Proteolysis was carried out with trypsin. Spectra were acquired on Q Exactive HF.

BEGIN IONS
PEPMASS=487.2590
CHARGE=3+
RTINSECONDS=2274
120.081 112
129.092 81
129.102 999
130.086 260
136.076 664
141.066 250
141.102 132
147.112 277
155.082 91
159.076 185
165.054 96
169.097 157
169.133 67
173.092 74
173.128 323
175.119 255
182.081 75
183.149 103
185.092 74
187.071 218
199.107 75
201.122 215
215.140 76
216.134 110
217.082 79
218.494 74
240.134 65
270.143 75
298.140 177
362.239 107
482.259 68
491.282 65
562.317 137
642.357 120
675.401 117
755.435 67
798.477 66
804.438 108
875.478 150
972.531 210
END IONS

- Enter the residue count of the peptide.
  The peptide has 14 residues.

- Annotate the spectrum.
  147.112 y1 +K, 362.239 y3 +SK, 491.282 y4 +E, 562.317 y5 +A, 675.401 y6 +L, 804.438 y7 +E, 875.478 y8 +A, 972.531 y9 +P, 187.071 b2 +AD, 129.102 y1-H2O, 130.086 y1-NH3, 159.076 a2, 270.143 int(TPA), 298.140 int(PAE), 482.259 int(PAELA)

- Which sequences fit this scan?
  {"ADSLTPAELAESKK": "99%"}

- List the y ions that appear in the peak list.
  y1, y3, y4, y5, y6, y7, y8 and y9.